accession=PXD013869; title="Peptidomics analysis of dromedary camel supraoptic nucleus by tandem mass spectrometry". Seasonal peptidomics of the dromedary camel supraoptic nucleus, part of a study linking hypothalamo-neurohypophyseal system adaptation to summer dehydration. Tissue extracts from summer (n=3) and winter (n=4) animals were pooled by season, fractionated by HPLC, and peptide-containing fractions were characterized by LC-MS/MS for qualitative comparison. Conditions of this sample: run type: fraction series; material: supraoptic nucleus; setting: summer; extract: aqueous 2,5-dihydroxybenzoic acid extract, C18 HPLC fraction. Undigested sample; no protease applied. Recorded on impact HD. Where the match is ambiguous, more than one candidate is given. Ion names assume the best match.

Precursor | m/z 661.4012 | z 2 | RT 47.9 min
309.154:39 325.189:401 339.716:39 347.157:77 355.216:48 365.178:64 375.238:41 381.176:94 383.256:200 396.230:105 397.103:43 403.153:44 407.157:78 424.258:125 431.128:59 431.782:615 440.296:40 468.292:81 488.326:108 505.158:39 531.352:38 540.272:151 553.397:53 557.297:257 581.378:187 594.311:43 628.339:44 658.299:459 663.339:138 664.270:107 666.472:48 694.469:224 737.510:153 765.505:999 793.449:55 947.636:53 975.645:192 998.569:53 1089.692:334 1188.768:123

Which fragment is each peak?
* 325.189 = internal PIN
* 347.157 = y3
* 355.216 = b3
* 383.256 = b7++
* 396.230 = internal APIN
* 424.258 = internal PINV
* 431.782 = b8++
* 440.296 = a4
* 468.292 = b4
* 488.326 = b9++
* 540.272 = y5-NH3
* 557.297 = y5
* 581.378 = b5
* 628.339 = y6
* 666.472 = a6
* 694.469 = b6
* 737.510 = a7
* 765.505 = b7
* 947.636 = a9
* 975.645 = b9
* 1089.692 = b10
* 1188.768 = b11

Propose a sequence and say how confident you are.
PTRIILAPINVD - 0.99

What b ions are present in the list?
b3, b4, b5, b6, b7, b8, b9, b10 and b11.